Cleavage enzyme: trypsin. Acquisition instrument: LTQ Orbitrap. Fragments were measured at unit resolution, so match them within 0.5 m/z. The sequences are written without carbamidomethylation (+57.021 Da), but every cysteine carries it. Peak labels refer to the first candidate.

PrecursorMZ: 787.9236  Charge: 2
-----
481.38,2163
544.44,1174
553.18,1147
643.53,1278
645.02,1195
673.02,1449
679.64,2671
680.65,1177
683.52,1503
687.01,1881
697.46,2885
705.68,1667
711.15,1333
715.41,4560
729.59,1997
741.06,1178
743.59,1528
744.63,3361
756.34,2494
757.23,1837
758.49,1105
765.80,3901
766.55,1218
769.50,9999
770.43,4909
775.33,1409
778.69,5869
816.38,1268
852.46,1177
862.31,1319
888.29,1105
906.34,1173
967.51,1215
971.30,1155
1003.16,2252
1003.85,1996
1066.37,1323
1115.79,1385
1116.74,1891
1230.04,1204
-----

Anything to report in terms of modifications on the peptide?
Yes. What should be reported: a heavy SILAC label on K14.

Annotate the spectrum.
481.38 -> y5, 544.44 -> a5, 778.69 -> p-H2O^2+, 816.38 -> b7-H2O, 1003.85 -> y9, 1116.74 -> y10

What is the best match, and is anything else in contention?
ESEIIDFFLGASLK(+6.02)
Conf.: 0.99

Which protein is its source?
Small ribosomal subunit protein uS5 (Rps2, P25444), residues 90 to 103; it is shared, with other genes numbering 1.

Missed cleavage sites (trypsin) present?
The peptide contains none.